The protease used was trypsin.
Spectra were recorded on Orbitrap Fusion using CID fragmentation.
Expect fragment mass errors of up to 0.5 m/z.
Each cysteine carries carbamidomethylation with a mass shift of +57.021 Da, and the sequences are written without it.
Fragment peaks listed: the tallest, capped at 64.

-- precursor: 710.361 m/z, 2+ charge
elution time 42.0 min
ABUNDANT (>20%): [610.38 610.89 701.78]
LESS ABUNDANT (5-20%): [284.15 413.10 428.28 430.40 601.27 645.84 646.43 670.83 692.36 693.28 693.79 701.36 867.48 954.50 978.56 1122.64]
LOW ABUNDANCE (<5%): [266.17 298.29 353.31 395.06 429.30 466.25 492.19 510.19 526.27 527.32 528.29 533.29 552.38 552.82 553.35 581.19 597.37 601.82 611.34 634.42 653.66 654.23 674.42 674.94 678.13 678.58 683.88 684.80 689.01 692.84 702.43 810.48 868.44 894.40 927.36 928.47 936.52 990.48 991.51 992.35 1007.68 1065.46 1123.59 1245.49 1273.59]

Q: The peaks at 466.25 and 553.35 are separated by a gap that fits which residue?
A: The separation is 87.10, consistent with serine (S) at residue mass 87.03.

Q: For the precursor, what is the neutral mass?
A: Neutral mass: 1418.707 Da; formula: (m/z − 1.00728) × 2.

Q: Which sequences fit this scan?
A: (+42.01)-SAPPASGGVQIEHK
Conf.: almost certain
Lower-ranked matches: nothing close

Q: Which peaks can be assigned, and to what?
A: 266.17 y2-H2O, 284.15 y2, 298.29 b3, 413.10 y3, 466.25 b5, 526.27 y4, 553.35 b6, 610.38 b7 or y12^2, 645.84 y13^2, 654.23 y5, 701.36 parent-H2O^2, 810.48 y7, 867.48 y8, 868.44 y8 iso1, 894.40 b10, 936.52 y9-H2O, 954.50 y9, 990.48 b11-NH3, 1122.64 y11, 1123.59 y11 iso1